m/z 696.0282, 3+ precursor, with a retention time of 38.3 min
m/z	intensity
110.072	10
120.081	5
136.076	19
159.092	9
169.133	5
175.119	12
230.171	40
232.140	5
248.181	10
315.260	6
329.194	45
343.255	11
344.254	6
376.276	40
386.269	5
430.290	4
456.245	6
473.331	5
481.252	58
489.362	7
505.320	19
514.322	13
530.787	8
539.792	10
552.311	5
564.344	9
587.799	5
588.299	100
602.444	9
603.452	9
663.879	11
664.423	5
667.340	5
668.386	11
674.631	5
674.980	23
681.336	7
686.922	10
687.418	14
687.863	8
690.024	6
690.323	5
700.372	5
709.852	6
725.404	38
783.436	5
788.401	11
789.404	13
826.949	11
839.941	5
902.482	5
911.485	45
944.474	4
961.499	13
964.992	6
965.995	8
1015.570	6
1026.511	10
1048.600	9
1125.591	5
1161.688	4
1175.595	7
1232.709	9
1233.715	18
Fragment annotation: 588.299 is b8++ | 481.252 is b6++ | 911.485 is y5 | 230.171 is cleaved tag | 376.276 is y1 | 725.404 is y4 | 136.076 is imm. Y | 505.320 is y2 | 961.499 is b6 | 668.386 is y3 | 1026.511 is y6 | 159.092 is imm. W | 530.787 is b7++ | 681.336 is b9++ | 1175.595 is b8 | 709.852 is b10++ | 456.245 is y5++ | 690.024 is prec-H2O+++ | 386.269 is b1 | 120.081 is imm. F | 1125.591 is y7 | 944.474 is b6-NH3
Top candidate: [TMT6plex]-RPFSEDVN[Deamidated]WGYEK[TMT6plex] [near certain]
Mods: a TMT 6/10/11-plex tag on the N-terminus, deamidation on N8 and a TMT 6/10/11-plex tag on K13
Elemental formula: C90[13C]8H142N20[15N]2O28
Share of listed intensity explained: 54%
Bonds covered: 8 of 12
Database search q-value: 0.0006
Protein match: Secretogranin-1 (Chgb, O35314)

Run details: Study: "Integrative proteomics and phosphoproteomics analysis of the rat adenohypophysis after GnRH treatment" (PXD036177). The biological source of the sample is Rattus norvegicus. Sample conditions: material: adenohypophysis; multiplexed conditions: negative control and GnRH (gonadorelin) treated. Proteolysis was carried out with trypsin. The mass spectrometer used was Q Exactive HF, with HCD as the fragmentation method.